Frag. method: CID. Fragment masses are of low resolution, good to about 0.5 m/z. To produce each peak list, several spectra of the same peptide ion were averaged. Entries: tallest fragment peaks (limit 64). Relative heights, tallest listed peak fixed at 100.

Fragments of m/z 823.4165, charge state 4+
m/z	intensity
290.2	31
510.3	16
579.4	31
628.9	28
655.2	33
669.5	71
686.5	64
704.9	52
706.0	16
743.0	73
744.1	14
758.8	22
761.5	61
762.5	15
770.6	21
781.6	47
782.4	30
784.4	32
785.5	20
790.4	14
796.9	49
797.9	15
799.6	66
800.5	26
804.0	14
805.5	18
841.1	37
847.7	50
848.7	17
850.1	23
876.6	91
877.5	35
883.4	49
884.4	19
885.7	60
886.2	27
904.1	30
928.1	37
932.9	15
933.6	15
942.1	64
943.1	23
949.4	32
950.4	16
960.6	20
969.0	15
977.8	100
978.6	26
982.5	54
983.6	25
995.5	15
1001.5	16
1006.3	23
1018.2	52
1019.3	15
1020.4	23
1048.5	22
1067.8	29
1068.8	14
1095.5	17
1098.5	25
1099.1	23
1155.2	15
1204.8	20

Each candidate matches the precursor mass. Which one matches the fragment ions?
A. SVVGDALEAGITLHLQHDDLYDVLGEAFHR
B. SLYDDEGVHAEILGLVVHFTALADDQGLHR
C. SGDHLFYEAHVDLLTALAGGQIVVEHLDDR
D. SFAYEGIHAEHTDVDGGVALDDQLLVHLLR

SGDHLFYEAHVDLLTALAGGQIVVEHLDDR, choice C.

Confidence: confident
Explained peaks: y2 290.2, b5 510.3, b10++ 579.4, b11++ 628.9, y5 655.2, y12++ 669.5, b12++ 686.5, y13++ 704.9, b13++ 743.0, y14++ 761.5, b22+++ 770.6, y22+++ 781.6, y6 784.4, y6 iso1 785.5, y15++ 796.9, b14++ 799.6, b15-H2O++ 841.1, y16++ 847.7, b15++ 850.1, b16-H2O++ 876.6, y7 883.4, y7 iso1 884.4, b16++ 885.7, y17++ 904.1, y25+++ 928.1, b17++ 942.1, b8 949.4, b8 iso1 950.4, y18++ 960.6, b18++ 977.8, y8 982.5, y8 iso1 983.6, b28+++ 1001.5, b19++ 1006.3, y19++ 1018.2, b9 1020.4, y20++ 1067.8, y9 1095.5, b21++ 1098.5, b22++ 1155.2, b23++ 1204.8